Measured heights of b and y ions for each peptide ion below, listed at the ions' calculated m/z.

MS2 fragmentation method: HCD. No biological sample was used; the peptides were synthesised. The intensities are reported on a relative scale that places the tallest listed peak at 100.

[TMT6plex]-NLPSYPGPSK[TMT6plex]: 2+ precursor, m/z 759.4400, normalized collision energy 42
344.213 100 b1+
357.721 3 y5++
376.276 14 y1+
457.297 34 b2+
463.308 2 y2+
554.350 3 b3+
560.361 15 y3+
617.382 12 y4+
641.382 9 b4+
714.435 44 y5+
804.445 3 b5+
877.498 4 y6+
964.530 1 y7+
1061.583 5 y8+

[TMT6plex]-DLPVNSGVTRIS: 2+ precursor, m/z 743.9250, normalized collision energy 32
219.134 2 y2+
345.197 68 b1+
375.235 2 y3+
458.281 56 b2+
476.283 2 y4+
515.288 2 y10++
555.334 5 b3+
571.830 1 y11++
632.373 6 y6+
634.862 65 b10++
654.402 16 b4+
691.404 26 b11++
719.405 8 y7+
768.445 12 b5+
833.448 12 y8+
855.477 8 b6+
912.499 22 b7+
932.516 7 y9+
1011.567 19 b8+
1029.569 100 y10+
1112.615 5 b9+
1142.653 53 y11+

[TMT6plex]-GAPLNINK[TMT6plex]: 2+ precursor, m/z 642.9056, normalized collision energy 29
287.192 11 b1+
358.229 86 b2+
376.276 17 y1+
455.282 3 b3+
464.295 15 y6++
490.319 25 y2+
499.813 7 y7++
568.366 12 b4+
603.403 15 y3+
682.409 17 b5+
717.446 19 y4+
795.493 16 b6+
830.530 2 y5+
909.536 14 b7+
927.582 100 y6+
998.620 8 y7+

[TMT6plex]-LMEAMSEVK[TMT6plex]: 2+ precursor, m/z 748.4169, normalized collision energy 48
343.254 100 b1+
376.276 47 y1+
474.295 47 b2+
475.344 20 y2+
603.337 82 b3+
674.374 41 b4+
691.419 10 y4+
805.415 12 b5+
822.459 5 y5+
892.447 8 b6+
893.496 4 y6+
1021.490 7 b7+